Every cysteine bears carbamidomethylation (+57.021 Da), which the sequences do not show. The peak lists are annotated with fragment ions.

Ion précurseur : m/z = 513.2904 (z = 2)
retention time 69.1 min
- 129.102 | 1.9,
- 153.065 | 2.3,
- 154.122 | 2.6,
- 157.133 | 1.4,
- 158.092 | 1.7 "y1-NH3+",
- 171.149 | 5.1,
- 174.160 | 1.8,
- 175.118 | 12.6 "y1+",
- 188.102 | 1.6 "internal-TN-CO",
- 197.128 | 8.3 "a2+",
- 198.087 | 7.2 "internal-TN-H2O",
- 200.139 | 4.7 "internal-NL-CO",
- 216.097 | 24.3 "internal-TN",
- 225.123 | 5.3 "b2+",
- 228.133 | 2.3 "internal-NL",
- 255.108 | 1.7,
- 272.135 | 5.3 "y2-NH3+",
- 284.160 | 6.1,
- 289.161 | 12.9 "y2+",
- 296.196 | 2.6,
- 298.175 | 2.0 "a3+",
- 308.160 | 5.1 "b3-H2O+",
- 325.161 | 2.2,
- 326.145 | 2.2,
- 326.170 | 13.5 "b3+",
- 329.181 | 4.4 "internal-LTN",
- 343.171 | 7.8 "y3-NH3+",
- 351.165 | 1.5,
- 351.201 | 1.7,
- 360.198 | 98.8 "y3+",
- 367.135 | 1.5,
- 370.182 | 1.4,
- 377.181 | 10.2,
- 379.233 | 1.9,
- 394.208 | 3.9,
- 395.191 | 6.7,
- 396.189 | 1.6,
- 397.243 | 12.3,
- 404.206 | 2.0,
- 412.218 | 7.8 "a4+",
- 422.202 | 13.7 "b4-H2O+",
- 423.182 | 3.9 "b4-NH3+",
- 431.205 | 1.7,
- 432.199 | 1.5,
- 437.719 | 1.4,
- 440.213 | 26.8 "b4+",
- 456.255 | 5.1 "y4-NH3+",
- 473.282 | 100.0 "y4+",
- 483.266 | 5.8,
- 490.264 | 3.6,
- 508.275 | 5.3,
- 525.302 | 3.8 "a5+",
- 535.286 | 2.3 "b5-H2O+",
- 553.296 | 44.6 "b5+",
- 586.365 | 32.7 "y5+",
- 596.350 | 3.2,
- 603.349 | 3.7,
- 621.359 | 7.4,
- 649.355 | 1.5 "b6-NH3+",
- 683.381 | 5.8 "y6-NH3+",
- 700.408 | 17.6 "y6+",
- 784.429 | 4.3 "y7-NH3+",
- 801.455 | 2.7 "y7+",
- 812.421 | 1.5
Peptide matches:
1. (pyro)-QLTNLIANR (0.99)
Molecular formula: C44H76N14O14; Monoisotopic mass: 1024.5665 Da; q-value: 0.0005; Residues whose order the peaks leave open: Q1-L2

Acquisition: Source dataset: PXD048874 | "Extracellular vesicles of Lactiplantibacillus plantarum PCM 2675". Sample conditions: organism: Lactiplantibacillus plantarum; strain: PCM 2675; material: extracellular vesicles; medium: MRS agar. The digestion used trypsin. What were the spectra measured on? Q Exactive HF.